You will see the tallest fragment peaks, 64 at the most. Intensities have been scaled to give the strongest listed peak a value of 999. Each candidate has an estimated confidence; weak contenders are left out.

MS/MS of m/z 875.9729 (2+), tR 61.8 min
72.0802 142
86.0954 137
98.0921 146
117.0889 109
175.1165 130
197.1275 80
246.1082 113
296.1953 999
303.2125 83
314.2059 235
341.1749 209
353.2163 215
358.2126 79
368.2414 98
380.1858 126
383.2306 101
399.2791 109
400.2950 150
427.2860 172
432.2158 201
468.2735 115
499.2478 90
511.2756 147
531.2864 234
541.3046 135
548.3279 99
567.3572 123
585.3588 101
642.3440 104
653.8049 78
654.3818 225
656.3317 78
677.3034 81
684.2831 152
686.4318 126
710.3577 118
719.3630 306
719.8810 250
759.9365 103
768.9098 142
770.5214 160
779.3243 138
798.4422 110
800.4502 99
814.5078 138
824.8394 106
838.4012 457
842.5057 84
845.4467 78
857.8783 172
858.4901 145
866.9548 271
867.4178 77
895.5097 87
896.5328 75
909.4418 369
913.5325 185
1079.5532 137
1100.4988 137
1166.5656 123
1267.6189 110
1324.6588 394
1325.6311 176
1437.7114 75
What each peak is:
175.1165 y1
432.2158 y3
531.2864 y4
838.4012 y7
909.4418 y8
1079.5532 y10
1166.5656 y11
1267.6189 y12
1324.6588 y13
1437.7114 y14
719.3630 y14++
768.9098 y15++
314.2059 b3
427.2860 b4
585.3588 b6
842.5057 b9
913.5325 b10
710.3577 y14-H2O++
197.1275 b2-H2O
296.1953 b3-H2O
567.3572 b6-H2O
654.3818 b7-H2O
895.5097 b10-H2O
866.9548 prec-H2O++
246.1082 internal GTS
72.0802 imm. V
86.0954 imm. L/I
Suggested sequence: ITVLGTSGLAGSYVEQR (very high, 99%)
Modifications: none | Monoisotopic mass: 1749.9261 Da | Precursor error: +2.9 ppm | Intensity explained: 56% | Bond coverage: 11 of 16 | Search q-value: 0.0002 | Protein match: Succinate dehydrogenase subunit 5 (L484_003374, W9QQ76) | Measured neutral mass: 1749.931 Da | Order not shown by the fragments: I1-T2, G8-L9, G11-Y13, E15-Q16

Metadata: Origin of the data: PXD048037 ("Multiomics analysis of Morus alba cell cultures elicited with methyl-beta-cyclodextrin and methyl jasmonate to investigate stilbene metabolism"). The material is from Morus alba. Sample conditions: material: suspension culture cells; extract: total protein, phenol extraction, tryptic digest; time: 72 h. Proteins were digested with trypsin. Spectra from 6550 iFunnel Q-TOF LC/MS, fragmentation method CID.